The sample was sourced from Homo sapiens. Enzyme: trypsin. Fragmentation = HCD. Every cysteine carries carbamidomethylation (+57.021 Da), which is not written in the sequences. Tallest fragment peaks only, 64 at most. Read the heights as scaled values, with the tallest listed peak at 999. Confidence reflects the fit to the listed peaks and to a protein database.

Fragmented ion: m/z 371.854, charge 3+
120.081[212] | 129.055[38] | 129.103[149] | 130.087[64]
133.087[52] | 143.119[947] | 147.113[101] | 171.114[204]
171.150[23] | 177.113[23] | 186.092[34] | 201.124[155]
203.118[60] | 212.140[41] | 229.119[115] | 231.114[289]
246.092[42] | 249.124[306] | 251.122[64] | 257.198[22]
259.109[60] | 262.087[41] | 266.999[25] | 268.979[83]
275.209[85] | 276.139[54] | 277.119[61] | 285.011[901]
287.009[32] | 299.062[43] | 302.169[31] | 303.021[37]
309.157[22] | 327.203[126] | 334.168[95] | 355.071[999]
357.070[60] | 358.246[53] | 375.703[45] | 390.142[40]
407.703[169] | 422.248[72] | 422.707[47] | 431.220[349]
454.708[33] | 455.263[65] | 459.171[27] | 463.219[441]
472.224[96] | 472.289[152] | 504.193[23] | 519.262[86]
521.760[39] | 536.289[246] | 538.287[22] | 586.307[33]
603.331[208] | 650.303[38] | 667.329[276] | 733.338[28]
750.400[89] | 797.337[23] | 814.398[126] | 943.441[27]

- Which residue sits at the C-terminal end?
  Lysine, K.

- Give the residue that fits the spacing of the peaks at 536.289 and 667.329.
  The distance between the peaks is 131.040, which fits the residue mass of methionine (M), 131.040.

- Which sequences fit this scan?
  AVEFMNM(ox)KK (almost certain)

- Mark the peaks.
  120.081: imm F
129.103: y1-H2O
130.087: y1-NH3
143.119: a2
147.113: y1
171.114: b2
257.198: y2-H2O
275.209: y2
302.169: y5-CH4SO++
334.168: y5++
358.246: y3-CH4SO
375.703: y6-CH4SO++
407.703: y6++
422.248: y3
463.219: y7-H2O++
472.224: y7++
472.289: y4-CH4SO
519.262: y4-NH3
521.760: y8++
536.289: y4
603.331: y5-CH4SO
650.303: y5-NH3
667.329: y5
750.400: y6-CH4SO
814.398: y6
943.441: y7

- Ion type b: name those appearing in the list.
  b2.

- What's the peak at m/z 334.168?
  m/z 334.168 is y5++: the last 5 residues (MNMKK), charge 2+.

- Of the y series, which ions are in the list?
  y1, y2, y3, y4, y5, y6, y7 and y8.